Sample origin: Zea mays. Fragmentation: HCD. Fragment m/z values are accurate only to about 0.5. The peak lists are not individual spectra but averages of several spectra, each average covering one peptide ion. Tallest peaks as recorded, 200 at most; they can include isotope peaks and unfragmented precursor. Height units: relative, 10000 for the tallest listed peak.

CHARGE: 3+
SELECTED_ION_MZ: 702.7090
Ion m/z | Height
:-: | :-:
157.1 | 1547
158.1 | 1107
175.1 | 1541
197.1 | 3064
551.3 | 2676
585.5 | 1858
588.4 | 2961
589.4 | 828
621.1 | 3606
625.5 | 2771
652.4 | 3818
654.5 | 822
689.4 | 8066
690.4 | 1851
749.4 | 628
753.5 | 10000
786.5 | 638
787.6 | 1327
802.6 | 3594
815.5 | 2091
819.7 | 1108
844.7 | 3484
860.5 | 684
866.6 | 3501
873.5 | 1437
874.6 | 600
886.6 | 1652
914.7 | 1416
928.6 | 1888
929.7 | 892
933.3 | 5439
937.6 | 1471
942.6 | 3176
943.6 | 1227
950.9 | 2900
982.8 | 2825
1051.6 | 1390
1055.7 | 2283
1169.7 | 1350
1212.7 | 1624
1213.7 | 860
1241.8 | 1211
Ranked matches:
- AAVLNRPGYLNALTTTM[+15.9949]GAR	99%
Mods: oxidation on M17 | Formula: C90H152N28O28S | Theoretical neutral mass: 2105.1052 Da | Backbone bonds with an ion: 12 of 19
Ions assigned: 175.1 is y1 | 551.3 is y5 | 652.4 is y6 | 753.5 is y7 | 866.6 is y8 | 937.6 is y9 | 1051.6 is y10 | 819.7 is y15²⁺ | 933.3 is y17²⁺ | 982.8 is y18²⁺ | 625.5 is b6 | 942.6 is b9 | 1055.7 is b10 | 1169.7 is b11 | 585.5 is b11²⁺ | 621.1 is b12²⁺ | 157.1 is y1-H2O | 914.7 is a9 | 943.6 is b9 isotope